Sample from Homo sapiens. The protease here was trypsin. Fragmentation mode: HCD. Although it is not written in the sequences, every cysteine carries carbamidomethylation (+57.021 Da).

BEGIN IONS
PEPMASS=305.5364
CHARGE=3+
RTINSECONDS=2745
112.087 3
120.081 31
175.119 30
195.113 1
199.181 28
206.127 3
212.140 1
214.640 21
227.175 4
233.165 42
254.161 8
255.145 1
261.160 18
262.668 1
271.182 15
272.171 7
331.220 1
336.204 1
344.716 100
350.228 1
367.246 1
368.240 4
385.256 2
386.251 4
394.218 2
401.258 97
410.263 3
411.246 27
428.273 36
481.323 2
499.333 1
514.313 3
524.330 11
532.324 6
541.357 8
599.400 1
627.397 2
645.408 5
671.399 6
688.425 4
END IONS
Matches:
* LLFLPRR, toss-up
* LLFIPRR, toss-up
Fragment matches (first sequence): 175.12 (y1), 331.22 (y2), 428.27 (y3), 214.64 (y3^2), 541.36 (y4), 271.18 (y4^2), 688.43 (y5), 344.72 (y5^2), 401.26 (y6^2), 227.18 (b2), 410.26 (y3-H2O), 411.25 (y3-NH3), 206.13 (y3-NH3^2), 524.33 (y4-NH3), 262.67 (y4-NH3^2), 671.40 (y5-NH3), 336.20 (y5-NH3^2), 199.18 (a2), 233.17 (internal-LF-CO), 254.16 (internal-PR), 261.16 (internal-LF), 367.25 (internal-LPR), 514.31 (internal-FLPR), 112.09 (imm. R-NH3), 120.08 (imm. F)